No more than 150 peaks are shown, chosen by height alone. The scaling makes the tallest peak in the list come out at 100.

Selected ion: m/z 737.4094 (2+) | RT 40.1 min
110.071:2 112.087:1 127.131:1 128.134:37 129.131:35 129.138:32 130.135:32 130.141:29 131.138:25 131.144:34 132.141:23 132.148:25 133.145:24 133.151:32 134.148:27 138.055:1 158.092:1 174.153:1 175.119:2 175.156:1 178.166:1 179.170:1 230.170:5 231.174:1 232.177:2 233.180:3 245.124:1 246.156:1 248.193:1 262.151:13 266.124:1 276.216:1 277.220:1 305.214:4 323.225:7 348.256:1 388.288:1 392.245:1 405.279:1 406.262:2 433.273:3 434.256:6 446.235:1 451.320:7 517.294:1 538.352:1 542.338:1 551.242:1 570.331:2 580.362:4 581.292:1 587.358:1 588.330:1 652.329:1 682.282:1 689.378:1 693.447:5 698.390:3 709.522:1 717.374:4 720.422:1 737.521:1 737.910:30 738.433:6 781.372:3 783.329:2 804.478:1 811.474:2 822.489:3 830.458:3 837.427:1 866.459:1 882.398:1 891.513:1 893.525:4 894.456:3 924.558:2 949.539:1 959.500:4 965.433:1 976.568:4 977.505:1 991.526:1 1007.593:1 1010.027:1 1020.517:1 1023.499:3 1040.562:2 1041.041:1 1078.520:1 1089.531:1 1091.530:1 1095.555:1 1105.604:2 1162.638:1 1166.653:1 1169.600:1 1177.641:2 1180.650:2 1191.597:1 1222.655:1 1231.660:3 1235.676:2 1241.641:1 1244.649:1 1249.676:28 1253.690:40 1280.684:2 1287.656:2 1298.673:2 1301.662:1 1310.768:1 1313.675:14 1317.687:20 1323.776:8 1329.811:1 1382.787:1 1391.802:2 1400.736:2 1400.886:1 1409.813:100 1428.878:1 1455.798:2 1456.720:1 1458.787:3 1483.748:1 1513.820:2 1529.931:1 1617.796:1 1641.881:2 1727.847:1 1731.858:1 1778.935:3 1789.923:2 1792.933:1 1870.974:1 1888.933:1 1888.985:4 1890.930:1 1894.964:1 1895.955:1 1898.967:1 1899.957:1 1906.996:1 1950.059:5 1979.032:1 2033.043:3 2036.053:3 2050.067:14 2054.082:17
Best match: [TMTpro]-EM[Oxidation]AELEK[TMTpro]
P(correct): 90%
Alternatives: none in contention
Chemical formula: C51[13C]14H110N10[15N]4O21S
Precursor mass error: +0.0 ppm
Intensity explained: 50%
Taxon: Rattus norvegicus
What each peak is: tag reporter 127.13 | tag reporter 128.13 | tag reporter 129.13 | tag reporter 129.14 | tag reporter 130.14 | tag reporter 130.14 | tag reporter 131.14 | tag reporter 131.14 | tag reporter 132.14 | tag reporter 132.15 | tag reporter 133.15 | tag reporter 133.15 | tag reporter 134.15 | tag ion 305.21 | a1 406.26 | b1 434.26 | y1 451.32 | b2-CH4SO 517.29 | y2 580.36 | b2 581.29 | b3-CH4SO 588.33 | b3 652.33 | y3 693.45 | b4-CH4SO 717.37 | b4 781.37 | y4-H2O 804.48 | y4 822.49 | b5-CH4SO 830.46 | a5 866.46 | y5 893.53 | b5 894.46 | b6-CH4SO 959.50 | y6-CH4SO 976.57 | b6 1023.50 | y6 1040.56

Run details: Biological source: Rattus norvegicus. Experimental condition: material: hippocampus; time: aged (70 weeks old at start); tmt mix: ethanol gavage and water gavage rats; fraction: 14. Proteins were cut into peptides with trypsin. MS/MS acquired on Q Exactive HF.